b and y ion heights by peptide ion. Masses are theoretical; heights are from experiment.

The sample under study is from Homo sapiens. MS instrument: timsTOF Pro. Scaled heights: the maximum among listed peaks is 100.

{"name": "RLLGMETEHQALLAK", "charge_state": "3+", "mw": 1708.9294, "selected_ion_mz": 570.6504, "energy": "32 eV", "mz": [383.277, 390.740, 440.298, 444.318, 455.261, 534.269, 570.306, 571.338, 598.298, 633.817, 643.414, 664.337, 690.359, 746.901, 780.473, 801.429, 930.471, 1010.563, 1067.530], "intensity": [28, 76, 53, 14, 53, 88, 76, 38, 100, 77, 64, 65, 74, 62, 15, 31, 28, 34, 27], "ann": ["b3+", "y7++", "b4+", "y4+", "y8++", "b9++", "y10++", "b5+", "b10++", "b11++", "y6+", "y12++", "b12++", "b13++", "y7+", "b7+", "b8+", "y9+", "b9+"]}

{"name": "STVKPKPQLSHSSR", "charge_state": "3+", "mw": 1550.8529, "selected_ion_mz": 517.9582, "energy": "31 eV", "mz": [349.183, 456.238, 486.242, 520.286, 568.812, 573.274, 632.860, 641.398, 682.394, 686.358, 814.417, 866.509, 911.469, 1039.564, 1136.617], "intensity": [18, 68, 47, 16, 63, 100, 25, 15, 19, 15, 60, 7, 60, 31, 14], "ann": ["y3+", "y8++", "y4+", "y9++", "y10++", "y5+", "y11++", "b6+", "y12++", "y6+", "y7+", "b8+", "y8+", "y9+", "y10+"]}

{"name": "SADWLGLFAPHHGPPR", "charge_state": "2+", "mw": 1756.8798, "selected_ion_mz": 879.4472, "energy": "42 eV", "mz": [272.172, 274.103, 369.224, 426.246, 460.183, 563.305, 573.267, 630.288, 700.364, 743.372, 797.417, 868.454, 890.441, 1015.522, 1128.606, 1185.628, 1195.589, 1298.712], "intensity": [100, 83, 73, 80, 56, 57, 59, 43, 34, 26, 68, 62, 37, 73, 10, 26, 82, 20], "ann": ["y2+", "b3+", "y3+", "y4+", "b4+", "y5+", "b5+", "b6+", "y6+", "b7+", "y7+", "y8+", "b8+", "y9+", "y10+", "y11+", "b11+", "y12+"]}

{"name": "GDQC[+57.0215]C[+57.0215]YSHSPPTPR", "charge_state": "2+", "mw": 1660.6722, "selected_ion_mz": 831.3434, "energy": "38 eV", "mz": [272.172, 461.145, 470.272, 567.325, 621.176, 654.357, 784.239, 791.416, 871.271, 878.448, 1008.330, 1041.511, 1095.362, 1201.542, 1390.515], "intensity": [50, 91, 45, 97, 45, 90, 58, 100, 14, 56, 31, 36, 28, 35, 100], "ann": ["y2+", "b4+", "y4+", "y5+", "b5+", "y6+", "b6+", "y7+", "b7+", "y8+", "b8+", "y9+", "b9+", "y10+", "b12+"]}

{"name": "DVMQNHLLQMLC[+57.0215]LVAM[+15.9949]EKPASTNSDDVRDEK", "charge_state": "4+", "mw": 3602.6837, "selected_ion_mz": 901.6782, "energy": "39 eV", "mz": [276.155, 419.697, 476.239, 482.223, 539.244, 540.269, 605.789, 646.352, 662.331, 717.329, 742.346, 761.379, 781.376, 798.888, 838.388, 845.898, 848.423, 876.406, 919.415, 951.472, 954.934, 957.459, 963.438, 1004.468, 1061.010, 1079.530, 1086.028, 1141.025, 1197.567, 1210.571, 1336.598, 1483.685, 1695.838], "intensity": [43, 8, 65, 100, 18, 56, 66, 35, 43, 34, 35, 19, 36, 39, 40, 57, 24, 25, 30, 40, 37, 35, 25, 38, 8, 8, 15, 39, 18, 21, 15, 23, 16], "ann": ["y2+", "b7++", "b8++", "y8++", "y9++", "b9++", "b10++", "y5+", "b11++", "y13++", "b12++", "y6+", "y14++", "b13++", "b7+", "y15++", "b14++", "y7+", "y16++", "b8+", "y17++", "b16++", "y8+", "y18++", "y19++", "b9+", "b18++", "y20++", "y21++", "b10+", "y12+", "b12+", "b14+"]}

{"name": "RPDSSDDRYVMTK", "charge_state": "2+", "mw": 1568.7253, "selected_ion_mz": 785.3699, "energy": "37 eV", "mz": [369.188, 658.279, 773.306, 912.461, 1201.552], "intensity": [47, 100, 44, 68, 54], "ann": ["b3+", "b6+", "b7+", "y7+", "y10+"]}

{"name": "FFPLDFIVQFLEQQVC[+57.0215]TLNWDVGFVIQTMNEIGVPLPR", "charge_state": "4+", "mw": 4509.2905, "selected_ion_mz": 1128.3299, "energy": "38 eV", "mz": [272.172, 385.256, 392.197, 482.309, 581.377, 638.398, 751.482, 767.376, 880.460, 880.525, 979.529, 994.568, 1086.070, 1107.587, 1125.609, 1199.633, 1226.656, 1254.656, 1330.172, 1367.740], "intensity": [40, 10, 17, 100, 9, 56, 40, 47, 11, 40, 18, 17, 35, 29, 35, 17, 46, 20, 9, 45], "ann": ["y2+", "y3+", "b3+", "y4+", "y5+", "y6+", "y7+", "b6+", "b7+", "y8+", "b8+", "y9+", "y19++", "b9+", "y10+", "y21++", "y11+", "b10+", "y23++", "b11+"]}

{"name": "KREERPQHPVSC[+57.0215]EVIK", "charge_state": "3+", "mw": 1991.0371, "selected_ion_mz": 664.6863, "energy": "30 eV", "mz": [260.197, 359.265, 531.284, 699.390, 735.371, 752.875, 789.906, 817.397, 854.428, 866.931, 923.473, 924.501, 931.492], "intensity": [36, 30, 38, 39, 36, 54, 17, 100, 83, 71, 54, 17, 35], "ann": ["y2+", "y3+", "b8++", "b5+", "y6+", "b12++", "y13++", "b13++", "y14++", "b14++", "b15++", "b7+", "y8+"]}

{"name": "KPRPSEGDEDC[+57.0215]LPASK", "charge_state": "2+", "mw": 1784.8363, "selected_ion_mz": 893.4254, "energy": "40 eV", "mz": [234.145, 382.256, 402.235, 675.349, 867.432, 919.419, 996.474, 1111.501, 1271.532], "intensity": [28, 73, 100, 31, 69, 77, 51, 13, 13], "ann": ["y2+", "b3+", "y4+", "y6+", "b8+", "y8+", "b9+", "b10+", "b11+"]}

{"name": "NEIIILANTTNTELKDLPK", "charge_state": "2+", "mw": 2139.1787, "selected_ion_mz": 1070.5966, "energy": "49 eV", "mz": [244.093, 244.166, 357.177, 357.250, 470.261, 472.277, 583.345, 600.372, 696.429, 713.456, 767.466, 842.498, 881.509, 943.546, 982.557, 1057.589, 1083.604, 1158.636, 1259.684, 1373.727, 1444.764, 1540.822, 1670.932], "intensity": [12, 14, 41, 4, 100, 18, 33, 13, 24, 7, 26, 15, 13, 8, 4, 4, 7, 10, 13, 12, 4, 8, 4], "ann": ["b2+", "y2+", "b3+", "y3+", "b4+", "y4+", "b5+", "y5+", "b6+", "y6+", "b7+", "y7+", "b8+", "y8+", "b9+", "y9+", "b10+", "y10+", "y11+", "y12+", "y13+", "b14+", "y15+"]}